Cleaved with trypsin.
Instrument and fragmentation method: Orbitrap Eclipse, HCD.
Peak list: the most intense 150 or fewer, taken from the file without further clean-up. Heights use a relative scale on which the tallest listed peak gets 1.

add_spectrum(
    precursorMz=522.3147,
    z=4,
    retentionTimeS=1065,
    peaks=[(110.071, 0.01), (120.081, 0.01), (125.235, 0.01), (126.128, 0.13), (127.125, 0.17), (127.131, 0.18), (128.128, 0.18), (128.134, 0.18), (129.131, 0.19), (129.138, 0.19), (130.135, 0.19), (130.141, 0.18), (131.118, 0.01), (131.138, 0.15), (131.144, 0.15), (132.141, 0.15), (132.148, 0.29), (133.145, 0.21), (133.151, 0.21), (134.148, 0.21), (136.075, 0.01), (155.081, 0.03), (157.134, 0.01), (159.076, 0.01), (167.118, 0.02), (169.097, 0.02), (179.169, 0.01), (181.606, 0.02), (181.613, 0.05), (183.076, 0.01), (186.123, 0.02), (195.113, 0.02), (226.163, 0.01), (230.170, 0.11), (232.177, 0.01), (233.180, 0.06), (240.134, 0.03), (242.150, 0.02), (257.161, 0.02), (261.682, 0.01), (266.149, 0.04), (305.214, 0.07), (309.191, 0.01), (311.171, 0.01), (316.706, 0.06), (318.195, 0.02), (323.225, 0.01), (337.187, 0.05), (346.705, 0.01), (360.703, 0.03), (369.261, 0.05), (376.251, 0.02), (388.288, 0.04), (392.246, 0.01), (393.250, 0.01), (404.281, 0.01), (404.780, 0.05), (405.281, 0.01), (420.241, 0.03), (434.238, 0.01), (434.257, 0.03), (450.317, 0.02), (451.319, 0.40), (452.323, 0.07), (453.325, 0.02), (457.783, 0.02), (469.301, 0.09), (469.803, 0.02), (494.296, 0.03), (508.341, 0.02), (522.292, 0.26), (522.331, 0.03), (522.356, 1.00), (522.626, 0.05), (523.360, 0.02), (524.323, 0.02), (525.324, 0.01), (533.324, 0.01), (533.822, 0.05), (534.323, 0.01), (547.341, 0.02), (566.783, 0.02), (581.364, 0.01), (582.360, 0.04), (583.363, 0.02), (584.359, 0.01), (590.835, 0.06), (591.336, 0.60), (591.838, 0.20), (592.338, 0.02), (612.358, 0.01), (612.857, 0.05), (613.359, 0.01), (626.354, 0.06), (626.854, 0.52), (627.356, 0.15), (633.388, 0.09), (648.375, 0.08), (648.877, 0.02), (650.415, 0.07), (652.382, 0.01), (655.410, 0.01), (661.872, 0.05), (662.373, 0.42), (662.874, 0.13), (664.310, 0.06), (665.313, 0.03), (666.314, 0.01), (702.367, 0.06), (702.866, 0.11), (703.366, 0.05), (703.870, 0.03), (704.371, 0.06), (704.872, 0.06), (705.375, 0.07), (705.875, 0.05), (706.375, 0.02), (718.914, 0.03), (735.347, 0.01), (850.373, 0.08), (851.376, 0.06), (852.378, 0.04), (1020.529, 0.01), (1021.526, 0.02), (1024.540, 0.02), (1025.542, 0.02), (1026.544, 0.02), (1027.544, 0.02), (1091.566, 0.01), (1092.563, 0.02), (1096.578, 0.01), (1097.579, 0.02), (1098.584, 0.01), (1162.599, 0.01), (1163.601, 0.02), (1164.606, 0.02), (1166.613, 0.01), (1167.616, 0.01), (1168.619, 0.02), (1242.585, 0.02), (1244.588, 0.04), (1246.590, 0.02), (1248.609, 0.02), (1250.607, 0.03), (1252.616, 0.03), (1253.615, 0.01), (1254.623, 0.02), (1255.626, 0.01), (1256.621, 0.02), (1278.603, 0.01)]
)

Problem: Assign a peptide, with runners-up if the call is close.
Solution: {"(tmtpro)-K(tmtpro)AEEDAALQAK(tmtpro)": "99%"}

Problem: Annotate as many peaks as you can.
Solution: y1 451.319 | y1(2+) 226.163 | y2(2+) 261.682 | y3 650.415 | b1(2+) 369.261 | b2(2+) 404.780 | b3(2+) 469.301 | b4(2+) 533.822 | b5(2+) 591.336 | b6(2+) 626.854 | b7(2+) 662.373 | b8(2+) 718.914 | y3-NH3 633.388 | internal LQ 242.150 | cleaved tag 305.214 | reporter ion 126.128 | reporter ion 127.125 | reporter ion 127.131 | reporter ion 128.128 | reporter ion 128.134 | reporter ion 129.131 | reporter ion 129.138 | reporter ion 130.135 | reporter ion 130.141 | reporter ion 131.138 | reporter ion 131.144 | reporter ion 132.141 | reporter ion 132.148 | reporter ion 133.145 | reporter ion 133.151 | reporter ion 134.148 | b2(2+) isotope 405.281 | y1 isotope 452.323 | y1 2nd isotope 453.325 | b3(2+) isotope 469.803 | b4(2+) isotope 534.323 | b5(2+) isotope 591.838 | b5(2+) 2nd isotope 592.338 | b6(2+) isotope 627.356 | b7(2+) isotope 662.874

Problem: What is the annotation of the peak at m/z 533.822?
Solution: The peak at m/z 533.822 comes from b4(2+), that is, the first 4 residues (KAEE), charge 2+.